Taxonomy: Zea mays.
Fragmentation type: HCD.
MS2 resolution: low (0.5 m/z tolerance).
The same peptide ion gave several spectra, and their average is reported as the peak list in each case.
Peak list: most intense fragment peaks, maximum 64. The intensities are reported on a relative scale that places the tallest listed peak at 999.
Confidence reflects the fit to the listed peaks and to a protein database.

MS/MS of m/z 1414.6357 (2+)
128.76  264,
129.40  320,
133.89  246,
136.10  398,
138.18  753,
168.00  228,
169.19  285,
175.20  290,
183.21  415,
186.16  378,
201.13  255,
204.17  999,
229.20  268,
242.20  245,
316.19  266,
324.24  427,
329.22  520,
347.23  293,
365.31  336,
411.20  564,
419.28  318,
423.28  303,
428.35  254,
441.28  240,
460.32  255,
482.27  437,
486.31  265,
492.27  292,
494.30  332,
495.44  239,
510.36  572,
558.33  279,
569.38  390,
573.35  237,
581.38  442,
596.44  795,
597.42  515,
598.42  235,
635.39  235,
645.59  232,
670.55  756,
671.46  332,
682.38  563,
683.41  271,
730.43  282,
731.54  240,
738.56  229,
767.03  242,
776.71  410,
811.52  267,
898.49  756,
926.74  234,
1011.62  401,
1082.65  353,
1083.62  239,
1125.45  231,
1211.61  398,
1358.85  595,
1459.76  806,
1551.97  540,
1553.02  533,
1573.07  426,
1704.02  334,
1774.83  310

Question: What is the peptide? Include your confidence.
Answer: VSC[+57.0215]YVSDDGAAMLTFEALSETSEFAK [confident]

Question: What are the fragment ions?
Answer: 136.10 -> immonium Y, 169.19 -> b2-H2O, 201.13 -> y2-NH3, 329.22 -> b3-H2O, 347.23 -> b3, 365.31 -> y3, 482.27 -> a4, 492.27 -> b4-H2O, 494.30 -> y4, 510.36 -> b4, 581.38 -> y5, 682.38 -> y6, 683.41 -> y6 M+1, 730.43 -> y13^2, 811.52 -> y7 or b7, 898.49 -> y8, 1011.62 -> y9, 1082.65 -> y10, 1083.62 -> y10 M+1, 1125.45 -> b11, 1211.61 -> y11, 1358.85 -> y12, 1459.76 -> y13, 1704.02 -> y15, 1774.83 -> y16

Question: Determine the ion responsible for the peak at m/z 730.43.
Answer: At m/z 730.43: y13^2, corresponding to the last 13 residues (TFEALSETSEFAK), charge 2+.

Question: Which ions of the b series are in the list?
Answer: b3, b4 and b11.

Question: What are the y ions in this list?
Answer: y3, y4, y5, y6, y8, y9, y10, y11, y12, y13, y15 and y16.